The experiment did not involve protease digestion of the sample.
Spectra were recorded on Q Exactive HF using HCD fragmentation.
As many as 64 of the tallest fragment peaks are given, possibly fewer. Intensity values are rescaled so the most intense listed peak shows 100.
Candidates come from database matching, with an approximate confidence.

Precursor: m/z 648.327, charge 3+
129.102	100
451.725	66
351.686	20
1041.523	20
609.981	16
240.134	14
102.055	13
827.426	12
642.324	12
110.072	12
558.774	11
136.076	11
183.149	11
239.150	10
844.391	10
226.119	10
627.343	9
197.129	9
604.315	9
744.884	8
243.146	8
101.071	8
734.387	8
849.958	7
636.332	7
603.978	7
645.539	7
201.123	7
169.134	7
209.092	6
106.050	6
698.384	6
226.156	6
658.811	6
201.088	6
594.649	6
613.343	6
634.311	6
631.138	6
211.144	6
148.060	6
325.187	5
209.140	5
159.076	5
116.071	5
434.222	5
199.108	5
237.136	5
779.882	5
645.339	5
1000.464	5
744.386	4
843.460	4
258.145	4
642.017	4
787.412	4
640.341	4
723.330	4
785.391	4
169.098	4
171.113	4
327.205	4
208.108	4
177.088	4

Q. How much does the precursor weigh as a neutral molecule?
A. 1941.959 Da, i.e. (m/z − 1.00728) × 3.

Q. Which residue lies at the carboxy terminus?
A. Aspartate, D.

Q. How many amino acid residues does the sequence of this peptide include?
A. It has 17 residues.

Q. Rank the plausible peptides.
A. VRELEAEVDAEQRRGAD (99%)

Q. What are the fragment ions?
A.
101.07,imm Q
102.06,imm E
239.15,b(2)-NH3
351.69,y(6) 2+
451.73,y(8) 2+
558.77,y(10) 2+
627.34,b(5)
642.32,parent-H2O 3+
658.81,y(12) 2+
698.38,b(6)
723.33,y(13) 2+
779.88,y(14) 2+
827.43,b(7)
844.39,y(15) 2+
1041.52,b(9)

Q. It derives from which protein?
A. Fast skeletal muscle myosin heavy chain isoform 2 (G0YU49), residues 1822 to 1838; number of other genes with the same peptide: 3.

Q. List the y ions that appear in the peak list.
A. y6, y8, y10, y12, y13, y14 and y15.

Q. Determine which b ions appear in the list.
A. b5, b6, b7 and b9.